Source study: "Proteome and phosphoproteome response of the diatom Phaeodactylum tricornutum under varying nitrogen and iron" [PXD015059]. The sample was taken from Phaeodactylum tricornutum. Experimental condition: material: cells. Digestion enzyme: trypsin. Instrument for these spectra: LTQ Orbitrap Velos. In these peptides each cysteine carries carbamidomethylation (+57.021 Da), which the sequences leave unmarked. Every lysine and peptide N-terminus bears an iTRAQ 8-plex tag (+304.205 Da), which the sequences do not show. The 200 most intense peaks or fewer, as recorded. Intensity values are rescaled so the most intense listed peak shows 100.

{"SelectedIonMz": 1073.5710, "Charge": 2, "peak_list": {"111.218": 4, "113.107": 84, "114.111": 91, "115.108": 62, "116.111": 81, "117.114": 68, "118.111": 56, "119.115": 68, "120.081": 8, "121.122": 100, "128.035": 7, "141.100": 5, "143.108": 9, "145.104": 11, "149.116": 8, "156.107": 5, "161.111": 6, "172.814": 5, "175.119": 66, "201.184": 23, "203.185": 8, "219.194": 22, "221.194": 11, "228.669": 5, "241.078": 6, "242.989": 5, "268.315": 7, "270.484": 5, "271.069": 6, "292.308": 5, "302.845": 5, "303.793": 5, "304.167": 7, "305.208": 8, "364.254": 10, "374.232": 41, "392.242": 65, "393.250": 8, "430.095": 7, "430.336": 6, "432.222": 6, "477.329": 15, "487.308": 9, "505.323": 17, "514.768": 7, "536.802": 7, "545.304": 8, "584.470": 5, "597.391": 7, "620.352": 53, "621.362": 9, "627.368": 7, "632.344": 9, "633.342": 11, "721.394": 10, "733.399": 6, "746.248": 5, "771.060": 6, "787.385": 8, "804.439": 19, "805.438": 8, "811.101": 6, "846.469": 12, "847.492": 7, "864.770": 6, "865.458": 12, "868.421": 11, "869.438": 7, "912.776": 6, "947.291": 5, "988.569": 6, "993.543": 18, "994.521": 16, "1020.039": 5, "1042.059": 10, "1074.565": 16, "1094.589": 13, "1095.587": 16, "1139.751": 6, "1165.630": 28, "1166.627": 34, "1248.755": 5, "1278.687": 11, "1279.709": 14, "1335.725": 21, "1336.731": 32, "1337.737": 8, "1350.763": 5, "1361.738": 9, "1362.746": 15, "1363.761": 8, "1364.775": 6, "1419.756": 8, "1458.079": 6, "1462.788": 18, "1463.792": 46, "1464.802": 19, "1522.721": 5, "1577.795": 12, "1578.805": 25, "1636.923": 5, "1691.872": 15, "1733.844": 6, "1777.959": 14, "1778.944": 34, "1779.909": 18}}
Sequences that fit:
1) SIDTM[Oxidation]IATFLTSLQER 0.99
Elemental formula: C86[13C]7H156N23[15N]O31S; Theoretical neutral mass: 2145.1294 Da; Mass error: -0.9 ppm; Backbone bonds with an ion: 15 of 15; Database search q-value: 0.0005; Protein match: Pol1-like DNA polymerase (PHATRDRAFT_51407, B7FPT9); Protein positions: 450-465; Order not shown by the fragments: none
Interpreted peaks: y1+ = 175.119 | y2+ = 304.167 | y3+ = 432.222 | y4+ = 545.304 | y5+ = 632.344 | y6+ = 733.399 | y7+ = 846.469 | y8+ = 993.543 | y9+ = 1094.589 | y10+ = 1165.630 | y11+ = 1278.687 | b1+ = 392.242 | b2+ = 505.323 | b3+ = 620.352 | b4+ = 721.394 | y12-CH4SO+ = 1361.738 | y13-CH4SO+ = 1462.788 | y15-NH3++ = 869.438 | b5-CH4SO+ = 804.439 | b7-CH4SO+ = 988.569 | a1+ = 364.254 | a2+ = 477.329 | tag reporter = 113.107 | tag reporter = 114.111 | tag reporter = 115.108 | tag reporter = 116.111 | tag reporter = 117.114 | tag reporter = 118.111 | tag reporter = 119.115 | tag reporter = 121.122 | b5-CH4SO+ isotope = 805.438 | y9+ isotope = 1095.587 | y10+ isotope = 1166.627